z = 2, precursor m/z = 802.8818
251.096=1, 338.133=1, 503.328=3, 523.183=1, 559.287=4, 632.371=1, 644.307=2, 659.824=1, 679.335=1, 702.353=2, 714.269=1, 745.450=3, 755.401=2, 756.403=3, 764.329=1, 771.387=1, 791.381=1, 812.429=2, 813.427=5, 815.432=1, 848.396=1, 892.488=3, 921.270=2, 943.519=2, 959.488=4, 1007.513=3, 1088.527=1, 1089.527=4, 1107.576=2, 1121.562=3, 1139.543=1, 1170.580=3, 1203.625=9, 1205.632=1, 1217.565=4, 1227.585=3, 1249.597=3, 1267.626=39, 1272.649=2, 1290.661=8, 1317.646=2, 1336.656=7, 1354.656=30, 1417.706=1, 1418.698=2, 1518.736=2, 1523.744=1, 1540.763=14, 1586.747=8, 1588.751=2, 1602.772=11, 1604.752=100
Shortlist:
- SYSPYDM(ox)LESIRK [confident]
Modified residues: oxidation on M7
Chemical formula: C70H109N17O24S
Theoretical neutral mass: 1603.7552 Da
Precursor error: -3.8 ppm
Share of listed intensity explained: 67%
Bond coverage: 8 of 12
Fragment ions: 503.328 y_4, 632.371 y_5, 745.450 y_6, 892.488 y_7, 1007.513 y_8, 1170.580 y_9, 1267.626 y_10, 1354.656 y_11, 338.133 b_3, 943.519 y_8-CH4SO, 1203.625 y_10-CH4SO, 1290.661 y_11-CH4SO, 1336.656 y_11-H2O, 1604.752 precursor, 523.183 int. PYDM(ox)

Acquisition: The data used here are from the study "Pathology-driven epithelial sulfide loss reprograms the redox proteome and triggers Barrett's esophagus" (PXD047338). Biological source: Homo sapiens. Conditions of this sample: material: esophageal biopsy. Protein digestion was performed with trypsin. The experiment used timsTOF Pro 2 as its mass spectrometer.